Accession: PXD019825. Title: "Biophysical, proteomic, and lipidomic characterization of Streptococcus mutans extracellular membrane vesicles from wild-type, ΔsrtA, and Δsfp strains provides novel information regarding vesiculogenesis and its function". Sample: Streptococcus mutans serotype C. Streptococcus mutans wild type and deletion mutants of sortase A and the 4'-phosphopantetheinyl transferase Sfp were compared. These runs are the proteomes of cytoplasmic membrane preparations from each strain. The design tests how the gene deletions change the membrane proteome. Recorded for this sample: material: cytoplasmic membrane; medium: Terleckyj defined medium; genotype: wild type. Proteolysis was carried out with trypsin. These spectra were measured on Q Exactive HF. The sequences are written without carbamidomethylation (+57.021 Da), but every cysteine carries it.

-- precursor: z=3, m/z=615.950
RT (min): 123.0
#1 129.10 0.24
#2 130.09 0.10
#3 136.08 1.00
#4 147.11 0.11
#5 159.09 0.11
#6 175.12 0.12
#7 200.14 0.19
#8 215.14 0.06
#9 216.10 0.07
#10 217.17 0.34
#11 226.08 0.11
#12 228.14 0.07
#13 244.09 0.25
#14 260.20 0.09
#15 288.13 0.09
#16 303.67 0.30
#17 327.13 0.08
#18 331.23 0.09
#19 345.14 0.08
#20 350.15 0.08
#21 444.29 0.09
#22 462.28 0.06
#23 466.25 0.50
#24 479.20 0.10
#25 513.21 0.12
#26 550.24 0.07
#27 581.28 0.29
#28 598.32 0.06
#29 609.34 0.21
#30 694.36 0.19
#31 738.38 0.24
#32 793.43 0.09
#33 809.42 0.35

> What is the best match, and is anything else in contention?
NETWLDDYAEFMAIK
ID confidence: very high

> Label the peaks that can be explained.
129.10 -> y1-18 | 130.09 -> y1-17 | 136.08 -> imm. Y | 147.11 -> y1 | 159.09 -> imm. W | 216.10 -> a2 | 226.08 -> b2-18 | 244.09 -> b2 | 260.20 -> y2 | 288.13 -> TW internal | 327.13 -> b3-18 | 331.23 -> y3 | 345.14 -> b3 | 350.15 -> FMA internal | 462.28 -> y4 | 479.20 -> AEFM internal | 513.21 -> b4-18 | 609.34 -> y5 | 738.38 -> y6 | 809.42 -> y7